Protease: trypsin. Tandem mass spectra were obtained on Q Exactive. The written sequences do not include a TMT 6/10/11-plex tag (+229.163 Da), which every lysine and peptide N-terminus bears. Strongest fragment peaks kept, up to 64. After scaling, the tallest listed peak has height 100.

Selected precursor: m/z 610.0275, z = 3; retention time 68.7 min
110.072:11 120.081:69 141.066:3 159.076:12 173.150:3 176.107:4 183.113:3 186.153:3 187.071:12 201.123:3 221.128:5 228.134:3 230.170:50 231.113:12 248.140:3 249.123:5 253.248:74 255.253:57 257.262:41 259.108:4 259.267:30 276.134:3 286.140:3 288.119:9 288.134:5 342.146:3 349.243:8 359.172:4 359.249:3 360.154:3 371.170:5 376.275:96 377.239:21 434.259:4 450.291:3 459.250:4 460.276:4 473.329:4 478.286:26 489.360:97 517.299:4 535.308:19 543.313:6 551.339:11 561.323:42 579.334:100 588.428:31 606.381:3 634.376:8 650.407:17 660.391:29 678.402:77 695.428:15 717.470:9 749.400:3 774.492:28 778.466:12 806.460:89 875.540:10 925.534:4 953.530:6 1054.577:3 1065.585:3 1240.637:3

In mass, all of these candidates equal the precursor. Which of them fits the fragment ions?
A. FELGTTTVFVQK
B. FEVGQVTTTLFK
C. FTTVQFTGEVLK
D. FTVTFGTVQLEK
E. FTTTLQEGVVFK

C fits best.

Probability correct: 99%
Ions assigned: 120.081 Imm-F | 141.066 int. TG-H2O | 159.076 int. TG | 183.113 int. TV-H2O | 187.071 int. GE | 201.123 int. TV | 221.128 int. FT-CO | 228.134 int. VQ | 230.170 cleaved tag | 231.113 int. FT-H2O | 248.140 int. QF-CO | 249.123 int. FT | 276.134 int. QF | 286.140 int. GEV | 288.119 int. TGE | 349.243 a1 | 359.249 y1-NH3 | 376.275 y1 | 377.239 b1 | 450.291 a2 | 460.276 b2-H2O | 478.286 b2 | 489.360 y2 | 551.339 a3 | 561.323 b3-H2O | 579.334 b3 | 588.428 y3 | 650.407 a4 | 660.391 b4-H2O | 678.402 b4 | 717.470 y4 | 774.492 y5 | 778.466 a5 | 806.460 b5 | 875.540 y6 | 925.534 a6 | 953.530 b6 | 1054.577 b7 | 1240.637 b9